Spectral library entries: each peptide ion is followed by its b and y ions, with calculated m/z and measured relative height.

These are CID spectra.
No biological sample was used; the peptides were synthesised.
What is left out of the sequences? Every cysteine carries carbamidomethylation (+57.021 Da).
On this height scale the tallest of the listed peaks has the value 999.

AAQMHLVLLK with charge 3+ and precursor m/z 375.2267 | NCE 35
• 143.081  150 "b2"
• 147.113  20 "y1"
• 260.197  10 "y2"
• 270.123  10 "b5^2+"
• 271.140  30 "b3"
• 361.750  70 "y6^2+"
• 427.270  250 "y7^2+"
• 472.349  20 "y4"
• 491.299  999 "y8^2+"
• 526.818  310 "y9^2+"
• 539.240  10 "b5"
• 585.433  20 "y5"
• 722.492  20 "y6"

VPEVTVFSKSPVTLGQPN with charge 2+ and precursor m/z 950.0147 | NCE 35
• 326.171  70 "b3"
• 358.172  10 "y3"
• 415.194  80 "y4"
• 425.239  30 "b4"
• 526.287  60 "b5"
• 528.278  70 "y5"
• 625.356  130 "b6"
• 629.325  190 "y6"
• 728.394  20 "y7"
• 737.899  10 "y14^2+"
• 742.922  40 "b14^2+"
• 771.432  30 "b15^2+"
• 772.424  140 "b7"
• 787.433  10 "y15^2+"
• 825.446  260 "y8"
• 835.462  999 "b16^2+"
• 859.456  50 "b8"
• 883.988  70 "b17^2+"
• 900.481  30 "y17^2+"
• 912.479  200 "y9"
• 987.551  270 "b9"
• 1040.573  130 "y10"
• 1074.583  260 "b10"
• 1127.605  190 "y11"
• 1171.636  30 "b11"
• 1270.704  410 "b12"
• 1274.674  260 "y12"
• 1371.752  150 "b13"
• 1373.742  100 "y13"
• 1474.790  70 "y14"
• 1484.836  579 "b14"
• 1541.857  90 "b15"
• 1573.858  10 "y15"
• 1669.916  549 "b16"

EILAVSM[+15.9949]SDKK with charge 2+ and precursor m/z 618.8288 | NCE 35
• 243.134  350 "b2"
• 275.208  210 "y2"
• 356.218  180 "b3"
• 390.235  140 "y3"
• 405.705  70 "y7^2+"
• 427.255  160 "b4"
• 441.223  90 "y8^2+"
• 477.267  70 "y4"
• 497.766  999 "y9^2+"
• 526.324  170 "b5"
• 545.776  140 "b10^2+"
• 554.308  200 "y10^2+"
• 624.302  20 "y5"
• 711.334  709 "y6"
• 760.391  50 "b7"
• 810.403  460 "y7"
• 847.423  80 "b8"
• 881.440  450 "y8"
• 962.450  250 "b9"
• 994.524  420 "y9"
• 1090.545  170 "b10"
• 1107.608  100 "y10"

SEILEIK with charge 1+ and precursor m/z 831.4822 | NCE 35
• 260.197  130 "y2"
• 330.166  440 "b3"
• 389.239  130 "y3"
• 443.250  260 "b4"
• 502.324  250 "y4"
• 572.293  999 "b5"
• 615.408  599 "y5"
• 685.377  250 "b6"
• 744.450  20 "y6"

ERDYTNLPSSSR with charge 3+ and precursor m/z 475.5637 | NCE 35
• 267.138  539 "y5^2+"
• 323.680  50 "y6^2+"
• 349.183  20 "y3"
• 390.170  20 "b6^2+"
• 436.215  80 "y4"
• 446.712  999 "b7^2+"
• 495.238  20 "b8^2+"
• 533.268  889 "y5"
• 538.754  10 "b9^2+"
• 646.352  10 "y6"
• 665.289  10 "b5"
• 779.332  100 "b6"
• 892.416  190 "b7"

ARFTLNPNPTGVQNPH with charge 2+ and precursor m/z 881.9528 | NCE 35
• 253.130  70 "y2"
• 367.172  50 "y3"
• 375.214  20 "b3"
• 476.262  40 "b4"
• 482.236  10 "y9^2+"
• 495.231  70 "y4"
• 530.762  20 "y10^2+"
• 585.307  40 "b11^2+"
• 589.346  130 "b5"
• 594.299  30 "y5"
• 634.841  50 "b12^2+"
• 644.326  30 "y12^2+"
• 651.321  170 "y6"
• 694.849  50 "y13^2+"
• 698.870  70 "b13^2+"
• 703.389  500 "b6"
• 752.369  80 "y7"
• 755.892  150 "b14^2+"
• 768.384  70 "y14^2+"
• 800.441  110 "b7"
• 804.418  290 "b15^2+"
• 846.434  40 "y15^2+"
• 849.421  719 "y8"
• 914.484  529 "b8"
• 963.464  100 "y9"
• 1011.537  50 "b9"
• 1060.517  480 "y10"
• 1112.585  190 "b10"
• 1169.606  80 "b11"
• 1174.560  180 "y11"
• 1268.675  280 "b12"
• 1287.644  20 "y12"
• 1388.692  30 "y13"
• 1396.733  290 "b13"
• 1510.776  999 "b14"
• 1535.760  30 "y14"
• 1607.829  70 "b15"

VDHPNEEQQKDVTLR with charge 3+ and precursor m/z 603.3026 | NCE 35
• 352.162  110 "b3"
• 389.251  20 "y3"
• 488.319  110 "y4"
• 494.283  20 "y8^2+"
• 558.804  90 "y9^2+"
• 623.325  10 "y10^2+"
• 660.794  40 "b11^2+"
• 680.347  50 "y11^2+"
• 692.300  30 "b6"
• 710.329  10 "b12^2+"
• 728.873  999 "y12^2+"
• 731.441  60 "y6"
• 797.403  50 "y13^2+"
• 821.342  30 "b7"
• 854.916  10 "y14^2+"
• 859.500  20 "y7"
• 949.401  20 "b8"
• 1077.460  20 "b9"

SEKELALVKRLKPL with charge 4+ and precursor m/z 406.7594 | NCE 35
• 217.082  80 "b2"
• 229.155  120 "y2"
• 237.613  10 "b4^2+"
• 285.204  40 "y7^3+"
• 294.155  40 "b5^2+"
• 322.899  260 "y8^3+"
• 329.674  50 "b6^2+"
• 345.177  30 "b3"
• 346.578  260 "y9^3+"
• 377.769  120 "y6^2+"
• 384.273  220 "y10^3+"
• 386.216  30 "b7^2+"
• 427.303  679 "y7^2+"
• 465.961  80 "b12^3+"
• 470.334  759 "y4"
• 474.219  160 "b4"
• 483.845  999 "y8^2+"
• 498.312  110 "b13^3+"
• 499.798  20 "b9^2+"
• 512.999  80 "y13^3+"
• 519.363  500 "y9^2+"
• 575.905  90 "y10^2+"
• 587.304  130 "b5"
• 626.435  20 "y5"
• 640.427  100 "y11^2+"
• 658.341  130 "b6"
• 698.438  30 "b12^2+"
• 754.530  10 "y6"
• 771.425  20 "b7"

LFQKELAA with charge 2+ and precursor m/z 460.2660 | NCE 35
• 161.092  80 "y2"
• 261.160  400 "b2"
• 274.176  10 "y3"
• 330.190  50 "y6^2+"
• 380.224  40 "b6^2+"
• 389.218  120 "b3"
• 403.219  20 "y4"
• 403.724  110 "y7^2+"
• 415.742  709 "b7^2+"
• 517.313  10 "b4"
• 531.314  210 "y5"
• 646.356  20 "b5"
• 659.372  999 "y6"
• 759.440  220 "b6"
• 806.441  60 "y7"
• 830.477  180 "b7"

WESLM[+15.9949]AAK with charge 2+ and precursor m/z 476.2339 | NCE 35
• 289.187  23 "y3"
• 316.129  409 "b2"
• 403.161  23 "b3"
• 436.222  91 "y4"
• 549.307  45 "y5"
• 636.339  999 "y6"
• 765.381  114 "y7"
• 805.355  23 "b7"

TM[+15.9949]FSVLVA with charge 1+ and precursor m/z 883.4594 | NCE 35
• 396.159  30 "b3"
• 483.191  20 "b4"
• 582.259  100 "b5"
• 635.376  40 "y6"
• 695.343  280 "b6"
• 782.412  10 "y7"
• 794.412  999 "b7"